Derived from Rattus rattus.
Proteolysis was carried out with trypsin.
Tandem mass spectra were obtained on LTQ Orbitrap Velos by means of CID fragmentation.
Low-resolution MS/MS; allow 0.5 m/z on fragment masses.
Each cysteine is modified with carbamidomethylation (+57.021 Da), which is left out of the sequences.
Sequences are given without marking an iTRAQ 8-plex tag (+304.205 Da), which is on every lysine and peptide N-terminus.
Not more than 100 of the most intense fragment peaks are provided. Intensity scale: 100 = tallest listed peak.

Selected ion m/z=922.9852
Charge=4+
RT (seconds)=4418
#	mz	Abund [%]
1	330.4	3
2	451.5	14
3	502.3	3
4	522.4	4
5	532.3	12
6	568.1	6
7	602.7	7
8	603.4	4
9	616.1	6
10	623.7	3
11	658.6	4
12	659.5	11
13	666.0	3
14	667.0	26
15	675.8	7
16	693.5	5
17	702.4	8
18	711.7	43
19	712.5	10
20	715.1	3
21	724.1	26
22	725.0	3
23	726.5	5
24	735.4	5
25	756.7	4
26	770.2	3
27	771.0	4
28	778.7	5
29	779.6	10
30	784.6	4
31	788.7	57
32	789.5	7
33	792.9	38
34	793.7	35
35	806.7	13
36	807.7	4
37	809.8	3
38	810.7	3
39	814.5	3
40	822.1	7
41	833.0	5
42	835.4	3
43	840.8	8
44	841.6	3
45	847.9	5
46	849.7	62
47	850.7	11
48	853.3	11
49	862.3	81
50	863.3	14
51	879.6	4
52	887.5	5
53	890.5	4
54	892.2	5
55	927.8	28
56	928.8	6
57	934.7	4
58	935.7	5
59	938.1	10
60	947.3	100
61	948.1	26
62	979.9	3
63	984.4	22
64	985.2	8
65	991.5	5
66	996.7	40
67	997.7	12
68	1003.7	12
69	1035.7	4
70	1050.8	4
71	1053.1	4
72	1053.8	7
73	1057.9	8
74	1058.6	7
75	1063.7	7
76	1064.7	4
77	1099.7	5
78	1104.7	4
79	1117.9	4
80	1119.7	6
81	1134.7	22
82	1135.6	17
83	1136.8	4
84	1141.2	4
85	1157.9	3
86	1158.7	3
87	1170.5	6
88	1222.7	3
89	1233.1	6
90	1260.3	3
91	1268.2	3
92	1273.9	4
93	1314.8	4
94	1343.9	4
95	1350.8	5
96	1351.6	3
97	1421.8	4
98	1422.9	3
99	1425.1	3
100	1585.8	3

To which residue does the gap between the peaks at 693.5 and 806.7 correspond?
The separation is 113.2, consistent with leucine or isoleucine (L/I) at residue mass 113.1.

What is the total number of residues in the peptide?
Peptide length = 28 residues.

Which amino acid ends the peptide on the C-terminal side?
Lysine, written K.

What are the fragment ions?
y1 = 451.5, y2 = 522.4, y3 = 659.5, y6 = 1003.7, y10++ = 724.1, y11++ = 788.7, y12++ = 862.3, y14++ = 947.3, y15++ = 996.7, y16++ = 1053.1, b4 = 693.5, b5 = 806.7, b6 = 934.7, b7 = 1063.7, b7++ = 532.3, b10 = 1350.8, b11 = 1421.8, b11++ = 711.7, b12++ = 792.9, b13++ = 849.7, b15++ = 927.8, b16++ = 984.4, b17++ = 1057.9, b22++ = 1343.9, y14-H2O++ = 938.1, b8 or y17++ = 1134.7, b5 iso1 = 807.7, b7 iso1 = 1064.7, b10 iso1 = 1351.6, b11 iso1 = 1422.9

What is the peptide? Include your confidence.
AVM(+15.99)ALQEASEAYLVGLFEDTNLCAIHAK, very high

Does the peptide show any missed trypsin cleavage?
No missed sites.

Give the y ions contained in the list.
y1, y2, y3, y6, y10, y11, y12, y14, y15 and y16.

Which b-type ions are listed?
b4, b5, b6, b7, b10, b11, b12, b13, b15, b16, b17 and b22.